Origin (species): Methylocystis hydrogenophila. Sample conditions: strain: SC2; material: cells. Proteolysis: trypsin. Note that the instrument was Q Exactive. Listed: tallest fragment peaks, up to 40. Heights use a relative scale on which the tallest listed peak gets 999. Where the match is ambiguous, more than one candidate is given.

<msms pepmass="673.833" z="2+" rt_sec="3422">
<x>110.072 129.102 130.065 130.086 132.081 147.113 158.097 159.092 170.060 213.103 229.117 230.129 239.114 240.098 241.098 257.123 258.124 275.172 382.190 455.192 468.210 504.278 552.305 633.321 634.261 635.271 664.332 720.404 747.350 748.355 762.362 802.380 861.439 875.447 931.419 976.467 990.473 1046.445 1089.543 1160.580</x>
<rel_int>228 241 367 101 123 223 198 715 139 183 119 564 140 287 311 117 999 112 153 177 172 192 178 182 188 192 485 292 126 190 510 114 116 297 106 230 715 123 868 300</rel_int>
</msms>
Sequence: WAVDIEETQGAK
Match confidence: confident, 99%
Other contenders: n/a
Mods: none; Chemical formula: C59H91N15O21; Theoretical neutral mass: 1345.6514 Da; Intensity explained: 56%; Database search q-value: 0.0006
Explained peaks:
  147.113 y1 +K
  275.172 y3 +GA
  504.278 y5 +TQ
  633.321 y6 +E
  762.362 y7 +E
  875.447 y8 +I
  990.473 y9 +D
  1089.543 y10 +V
  1160.580 y11 +A
  258.124 b2 +WA
  129.102 y1-H2O
  130.086 y1-NH3
  230.129 a2
  229.117 int(DI)
  257.123 int(QGA)
  159.092 immonium W